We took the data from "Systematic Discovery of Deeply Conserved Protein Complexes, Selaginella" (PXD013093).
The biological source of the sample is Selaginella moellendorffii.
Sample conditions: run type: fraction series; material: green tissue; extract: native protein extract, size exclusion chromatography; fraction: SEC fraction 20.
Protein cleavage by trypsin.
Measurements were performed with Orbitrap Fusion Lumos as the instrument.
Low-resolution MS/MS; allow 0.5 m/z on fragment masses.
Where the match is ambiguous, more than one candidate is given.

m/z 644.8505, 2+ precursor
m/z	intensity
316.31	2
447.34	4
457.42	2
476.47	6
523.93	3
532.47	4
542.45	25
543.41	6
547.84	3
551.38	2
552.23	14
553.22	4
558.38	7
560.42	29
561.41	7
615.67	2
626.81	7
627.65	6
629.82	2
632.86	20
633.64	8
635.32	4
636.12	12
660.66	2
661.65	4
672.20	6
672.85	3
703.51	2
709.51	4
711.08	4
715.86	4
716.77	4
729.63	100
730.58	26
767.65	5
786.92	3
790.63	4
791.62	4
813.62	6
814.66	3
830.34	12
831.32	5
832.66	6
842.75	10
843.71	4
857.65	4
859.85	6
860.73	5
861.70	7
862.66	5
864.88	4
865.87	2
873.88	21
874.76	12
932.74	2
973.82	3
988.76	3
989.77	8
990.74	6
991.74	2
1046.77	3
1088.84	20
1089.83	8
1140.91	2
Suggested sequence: TVDMLPGVTVTR
Confidence in the match: confident
Calculated monoisotopic mass: 1287.6857 Da; Precursor mass error: +0.6 ppm; Bonds covered: 5 of 11; Protein: Large ribosomal subunit protein uL6 alpha-beta domain-containing protein (SELMODRAFT_158459, D8SQ71); Taxon: Selaginella moellendorffii; Observed mass: 1287.686 Da
Fragment ions:
316.31	2	b3+
447.34	4	b4+
457.42	2	n/a
476.47	6	y4+
523.93	3	n/a
532.47	4	a5+
542.45	25	b5-H2O+
543.41	6	b5-H2O+ iso1
547.84	3	n/a
551.38	2	n/a
552.23	14	n/a
553.22	4	n/a
558.38	7	n/a
560.42	29	b5+
561.41	7	b5+ iso1
615.67	2	n/a
626.81	7	n/a
627.65	6	n/a
629.82	2	n/a
632.86	20	n/a
633.64	8	n/a
635.32	4	n/a
636.12	12	parent-H2O++
660.66	2	n/a
661.65	4	n/a
672.20	6	n/a
672.85	3	n/a
703.51	2	n/a
709.51	4	n/a
711.08	4	n/a
715.86	4	n/a
716.77	4	n/a
729.63	100	y7+
730.58	26	y7+ iso1
767.65	5	n/a
786.92	3	n/a
790.63	4	n/a
791.62	4	n/a
813.62	6	b8+
814.66	3	b8+ iso1
830.34	12	n/a
831.32	5	n/a
832.66	6	n/a
842.75	10	y8+
843.71	4	y8+ iso1
857.65	4	n/a
859.85	6	n/a
860.73	5	n/a
861.70	7	n/a
862.66	5	n/a
864.88	4	n/a
865.87	2	n/a
873.88	21	n/a
874.76	12	n/a
932.74	2	n/a
973.82	3	y9+
988.76	3	n/a
989.77	8	n/a
990.74	6	n/a
991.74	2	n/a
1046.77	3	n/a
1088.84	20	y10+
1089.83	8	y10+ iso1
1140.91	2	n/a